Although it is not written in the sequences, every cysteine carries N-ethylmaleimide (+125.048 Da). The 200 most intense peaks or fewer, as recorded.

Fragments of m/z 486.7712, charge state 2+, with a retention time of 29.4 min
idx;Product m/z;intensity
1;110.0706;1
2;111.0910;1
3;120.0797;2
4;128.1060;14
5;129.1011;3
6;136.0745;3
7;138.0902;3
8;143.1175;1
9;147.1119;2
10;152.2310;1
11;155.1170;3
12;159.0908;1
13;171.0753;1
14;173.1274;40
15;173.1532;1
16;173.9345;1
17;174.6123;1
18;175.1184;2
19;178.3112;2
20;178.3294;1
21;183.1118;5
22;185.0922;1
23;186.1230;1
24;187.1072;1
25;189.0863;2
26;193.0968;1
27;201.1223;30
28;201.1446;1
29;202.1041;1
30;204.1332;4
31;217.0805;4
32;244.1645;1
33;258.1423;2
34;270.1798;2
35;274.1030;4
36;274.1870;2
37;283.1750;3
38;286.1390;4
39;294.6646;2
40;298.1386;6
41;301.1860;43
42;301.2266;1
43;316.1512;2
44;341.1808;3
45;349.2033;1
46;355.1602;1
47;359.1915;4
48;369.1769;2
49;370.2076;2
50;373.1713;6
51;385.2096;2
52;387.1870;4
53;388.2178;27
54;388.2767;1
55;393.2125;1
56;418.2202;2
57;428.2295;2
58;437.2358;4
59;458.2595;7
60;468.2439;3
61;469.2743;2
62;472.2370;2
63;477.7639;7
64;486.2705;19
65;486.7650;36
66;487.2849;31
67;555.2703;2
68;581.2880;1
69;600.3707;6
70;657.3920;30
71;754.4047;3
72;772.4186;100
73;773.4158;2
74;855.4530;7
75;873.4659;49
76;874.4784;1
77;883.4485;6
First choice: VTDGIVSPGK
How sure: 0.99
PTMs: none; Theoretical neutral mass: 971.5288 Da; Mass error: -0.9 ppm; Share of listed intensity explained: 72%; Backbone bonds with an ion: 8 of 9; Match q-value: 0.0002
Annotated peaks: y1-H2O at 129.1011, y1 at 147.1119, a2 at 173.1274, b2-H2O at 183.1118, internal-SP at 185.0922, y2-H2O at 186.1230, y2-NH3 at 187.1072, internal-TD-CO at 189.0863, b2 at 201.1223, y2 at 204.1332, internal-TD at 217.0805, internal-GIV at 270.1798, internal-TDG at 274.1030, y3-H2O at 283.1750, internal-DGI at 286.1390, b3-H2O at 298.1386, y3 at 301.1860, b3 at 316.1512, internal-VSPG at 341.1808, b4-H2O at 355.1602, y4-H2O at 370.2076, b4 at 373.1713, internal-DGIV at 385.2096, internal-TDGI at 387.1870, y4 at 388.2178, y9-H2O++ at 428.2295, y9++ at 437.2358, b5-H2O at 468.2439, y5-H2O at 469.2743, p-H2O++ at 477.7639, y6 at 600.3707, y7 at 657.3920, y8-H2O at 754.4047, y8 at 772.4186, y8 isotope at 773.4158, y9-H2O at 855.4530, y9 at 873.4659

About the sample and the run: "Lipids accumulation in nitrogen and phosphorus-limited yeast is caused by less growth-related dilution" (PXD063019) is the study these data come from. Organisms in this study: Yarrowia lipolytica and Rhodotorula toruloides. Sample details: strain: IFO0880; material: cells; method: label-free data-dependent acquisition, Orbitrap Fusion Lumos. Enzymatic digestion was performed using trypsin. Fragmentation was done with HCD.